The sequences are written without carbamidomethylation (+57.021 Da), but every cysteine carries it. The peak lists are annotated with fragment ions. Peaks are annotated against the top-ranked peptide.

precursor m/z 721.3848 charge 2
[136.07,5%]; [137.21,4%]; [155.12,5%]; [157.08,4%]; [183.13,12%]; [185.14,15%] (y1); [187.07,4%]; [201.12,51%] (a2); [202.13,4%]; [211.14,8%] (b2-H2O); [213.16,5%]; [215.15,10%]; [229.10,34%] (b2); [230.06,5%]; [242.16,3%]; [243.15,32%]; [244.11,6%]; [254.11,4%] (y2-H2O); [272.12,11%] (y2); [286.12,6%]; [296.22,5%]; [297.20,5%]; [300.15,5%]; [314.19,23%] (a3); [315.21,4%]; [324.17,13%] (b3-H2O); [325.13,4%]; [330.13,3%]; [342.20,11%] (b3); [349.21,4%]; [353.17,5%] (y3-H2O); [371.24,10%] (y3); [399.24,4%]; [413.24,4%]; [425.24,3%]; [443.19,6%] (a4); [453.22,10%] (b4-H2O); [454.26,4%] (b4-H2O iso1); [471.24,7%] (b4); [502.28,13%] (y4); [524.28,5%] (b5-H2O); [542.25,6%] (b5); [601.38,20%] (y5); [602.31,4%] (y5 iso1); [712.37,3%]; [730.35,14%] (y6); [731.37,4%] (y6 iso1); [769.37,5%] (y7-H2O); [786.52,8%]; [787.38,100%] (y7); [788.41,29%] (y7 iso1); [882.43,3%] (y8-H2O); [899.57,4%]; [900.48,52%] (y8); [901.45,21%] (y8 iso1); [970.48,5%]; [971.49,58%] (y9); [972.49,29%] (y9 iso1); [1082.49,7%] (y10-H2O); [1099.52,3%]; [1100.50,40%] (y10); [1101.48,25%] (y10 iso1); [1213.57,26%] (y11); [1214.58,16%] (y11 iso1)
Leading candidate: EVLEALGEVMVSR(+10)
Est. probability: 99%
PTMs: a heavy SILAC label on R13; Molecular formula: C55[13C]6H106N12[15N]4O21S; Backbone bonds with an ion: 11 of 12

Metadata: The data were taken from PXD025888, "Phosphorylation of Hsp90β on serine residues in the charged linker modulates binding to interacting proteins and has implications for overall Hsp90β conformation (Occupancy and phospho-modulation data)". Material from Homo sapiens was analysed. Source instrument: Orbitrap Fusion. Expect fragment mass errors of up to 0.5 m/z.